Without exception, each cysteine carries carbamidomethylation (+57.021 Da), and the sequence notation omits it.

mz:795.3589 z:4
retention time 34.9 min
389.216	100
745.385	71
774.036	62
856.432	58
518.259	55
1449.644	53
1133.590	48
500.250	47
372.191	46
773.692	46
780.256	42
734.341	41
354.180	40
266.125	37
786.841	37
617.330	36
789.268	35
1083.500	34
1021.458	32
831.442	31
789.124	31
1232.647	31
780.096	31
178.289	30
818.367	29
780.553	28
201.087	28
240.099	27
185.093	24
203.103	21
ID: ETPWHGQGQDQGQGPSQESAAEQGAVEK(gg)Q (possible)
Assigned peaks: y2 = 389.216; y6 = 745.385; y7-NH3 = 856.432; y3 = 518.259; b13 = 1449.644; y3-H2O = 500.250; y2-NH3 = 372.191; y4 = 617.330; b9 = 1021.458; b7-H2O = 818.367; internal AE = 201.087; internal PS = 185.093; a2 = 203.103

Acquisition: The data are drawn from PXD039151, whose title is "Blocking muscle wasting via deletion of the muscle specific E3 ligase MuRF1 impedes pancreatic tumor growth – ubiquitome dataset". Sample from Mus musculus. The sample: material: tibialis anterior muscle (pooled); extract: diGly (K-ε-GG) ubiquitin remnant peptide enrichment. Digestion protease: trypsin. Precursors were fragmented using HCD; instrument: Orbitrap Fusion Lumos.